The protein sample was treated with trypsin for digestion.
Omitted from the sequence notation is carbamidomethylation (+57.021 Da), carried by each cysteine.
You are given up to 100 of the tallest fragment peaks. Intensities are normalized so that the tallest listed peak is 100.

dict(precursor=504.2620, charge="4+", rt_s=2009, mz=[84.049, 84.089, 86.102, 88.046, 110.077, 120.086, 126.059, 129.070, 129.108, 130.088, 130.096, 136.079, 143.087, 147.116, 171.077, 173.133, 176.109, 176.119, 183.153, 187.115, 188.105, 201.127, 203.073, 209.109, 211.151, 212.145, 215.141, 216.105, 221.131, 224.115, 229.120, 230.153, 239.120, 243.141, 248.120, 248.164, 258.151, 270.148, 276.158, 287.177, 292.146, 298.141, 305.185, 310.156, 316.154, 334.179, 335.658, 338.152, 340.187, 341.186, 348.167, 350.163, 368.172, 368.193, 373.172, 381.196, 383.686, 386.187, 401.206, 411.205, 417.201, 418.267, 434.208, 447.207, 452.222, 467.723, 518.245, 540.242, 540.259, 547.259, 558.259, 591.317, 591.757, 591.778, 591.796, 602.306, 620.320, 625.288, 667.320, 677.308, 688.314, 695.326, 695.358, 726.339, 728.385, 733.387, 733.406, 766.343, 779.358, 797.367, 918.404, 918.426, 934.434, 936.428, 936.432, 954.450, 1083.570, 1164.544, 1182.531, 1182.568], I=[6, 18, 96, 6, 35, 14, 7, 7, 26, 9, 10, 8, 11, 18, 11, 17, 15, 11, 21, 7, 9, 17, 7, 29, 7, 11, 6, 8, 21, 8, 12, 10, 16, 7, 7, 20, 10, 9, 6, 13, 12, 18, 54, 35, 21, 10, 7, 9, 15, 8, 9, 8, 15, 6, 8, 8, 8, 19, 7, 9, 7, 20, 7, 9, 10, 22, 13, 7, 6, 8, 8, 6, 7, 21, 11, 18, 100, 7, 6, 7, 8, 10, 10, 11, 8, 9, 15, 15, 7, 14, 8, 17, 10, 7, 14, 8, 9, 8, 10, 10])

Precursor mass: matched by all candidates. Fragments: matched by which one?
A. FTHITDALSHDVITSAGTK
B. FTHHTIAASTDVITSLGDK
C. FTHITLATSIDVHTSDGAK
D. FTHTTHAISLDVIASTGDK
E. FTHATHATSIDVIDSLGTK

E, that is, FTHATHATSIDVIDSLGTK.

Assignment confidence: confident, 99%
Peaks accounted for: 130.09 = y1-NH3, 147.12 = y1, 201.13 = y4-NH3++, 221.13 = a2, 229.12 = b4++, 230.15 = y2-H2O, 248.16 = y2, 287.18 = y3-H2O, 292.15 = internal-THA-H2O, 298.14 = internal-SID-H2O, 305.19 = y3, 310.16 = internal-THA, 316.15 = internal-SID, 348.17 = b6++, 368.17 = b3-H2O, 373.17 = internal-DSLG, 383.69 = b7++, 386.19 = b3, 411.21 = internal-THAT, 417.20 = internal-TSID, 418.27 = y4, 434.21 = b8++, 447.21 = internal-HATH, 540.26 = b5-H2O, 558.26 = b5, 591.78 = b11++, 602.31 = y6-H2O, 620.32 = y6, 677.31 = b6-H2O, 695.33 = b6, 733.41 = y7, 766.34 = b7, 934.43 = b18++, 936.43 = b9-H2O, 954.45 = b9, 1164.54 = b11-H2O, 1182.57 = b11